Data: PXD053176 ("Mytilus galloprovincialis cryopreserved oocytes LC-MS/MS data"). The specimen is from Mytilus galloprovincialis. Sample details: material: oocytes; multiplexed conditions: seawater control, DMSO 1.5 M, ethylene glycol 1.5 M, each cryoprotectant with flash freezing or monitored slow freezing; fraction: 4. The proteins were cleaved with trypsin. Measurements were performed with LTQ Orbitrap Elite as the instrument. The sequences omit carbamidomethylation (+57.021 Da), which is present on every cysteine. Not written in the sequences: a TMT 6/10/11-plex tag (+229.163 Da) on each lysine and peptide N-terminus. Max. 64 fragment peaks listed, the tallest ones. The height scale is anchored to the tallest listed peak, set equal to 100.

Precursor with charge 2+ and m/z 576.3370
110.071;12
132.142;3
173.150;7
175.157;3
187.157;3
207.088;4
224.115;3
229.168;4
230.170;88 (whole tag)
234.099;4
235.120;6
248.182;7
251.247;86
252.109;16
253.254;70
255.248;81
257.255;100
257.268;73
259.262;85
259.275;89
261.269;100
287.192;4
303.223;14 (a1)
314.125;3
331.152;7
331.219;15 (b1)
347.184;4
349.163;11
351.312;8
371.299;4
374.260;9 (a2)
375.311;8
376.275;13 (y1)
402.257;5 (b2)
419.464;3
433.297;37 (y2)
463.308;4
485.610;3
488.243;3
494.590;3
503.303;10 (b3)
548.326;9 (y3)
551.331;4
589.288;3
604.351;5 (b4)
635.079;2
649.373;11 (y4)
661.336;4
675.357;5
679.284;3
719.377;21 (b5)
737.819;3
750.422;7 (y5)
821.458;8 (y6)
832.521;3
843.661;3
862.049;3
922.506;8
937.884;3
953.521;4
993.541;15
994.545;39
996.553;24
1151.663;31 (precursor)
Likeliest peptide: TATTDGK
Probability: 0.90
Modified residues: only the fixed ones
Matched intensity: 23%
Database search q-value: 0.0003
Precursor neutral mass: 1150.659 Da
Residues whose order the peaks leave open: none